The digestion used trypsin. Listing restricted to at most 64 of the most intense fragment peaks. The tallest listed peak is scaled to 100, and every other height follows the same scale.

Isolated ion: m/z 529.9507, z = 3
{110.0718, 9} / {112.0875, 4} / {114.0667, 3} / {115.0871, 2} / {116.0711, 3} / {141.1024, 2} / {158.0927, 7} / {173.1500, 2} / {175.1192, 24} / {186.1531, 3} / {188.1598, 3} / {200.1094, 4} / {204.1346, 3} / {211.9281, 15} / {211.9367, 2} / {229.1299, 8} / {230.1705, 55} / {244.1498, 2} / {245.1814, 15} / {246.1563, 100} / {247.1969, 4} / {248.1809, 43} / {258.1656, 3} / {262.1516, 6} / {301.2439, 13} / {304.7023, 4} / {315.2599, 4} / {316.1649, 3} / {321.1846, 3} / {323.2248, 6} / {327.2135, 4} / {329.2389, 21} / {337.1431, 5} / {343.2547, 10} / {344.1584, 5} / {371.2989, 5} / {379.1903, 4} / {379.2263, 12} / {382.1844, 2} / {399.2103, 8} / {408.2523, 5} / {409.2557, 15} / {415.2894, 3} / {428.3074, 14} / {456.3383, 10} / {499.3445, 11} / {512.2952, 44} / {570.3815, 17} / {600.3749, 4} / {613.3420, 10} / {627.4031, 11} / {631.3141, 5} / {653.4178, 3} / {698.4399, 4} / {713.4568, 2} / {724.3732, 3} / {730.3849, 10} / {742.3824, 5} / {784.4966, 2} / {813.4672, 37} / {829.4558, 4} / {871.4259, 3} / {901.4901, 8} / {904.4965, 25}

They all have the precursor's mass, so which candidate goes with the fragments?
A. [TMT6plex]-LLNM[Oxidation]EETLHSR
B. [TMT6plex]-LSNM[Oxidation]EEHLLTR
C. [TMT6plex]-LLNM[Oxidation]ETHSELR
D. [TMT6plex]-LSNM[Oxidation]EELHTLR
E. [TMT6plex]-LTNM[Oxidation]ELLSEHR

Candidate A.

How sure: confident
Peak assignments:
H immonium: 110.0718
R-17 immonium: 112.0875
y1-17: 158.0927
y1: 175.1192
y3^2: 200.1094
intact tag: 230.1705
y2: 262.1516
a1: 315.2599
b1: 343.2547
y3-17: 382.1844
y3: 399.2103
b2: 456.3383
y4: 512.2952
b3: 570.3815
y5: 613.3420
b4-64: 653.4178
y6-18: 724.3732
y6: 742.3824
y7: 871.4259
Likely co-fragmented peptide: [TMT6plex]-VVAQADAR, 2+, precursor 529.81. Ions: y2 246.1563, b2 428.3074, b3 499.3445, b4 627.4031, y6 631.3141, b5 698.4399, y7 730.3849, b6 813.4672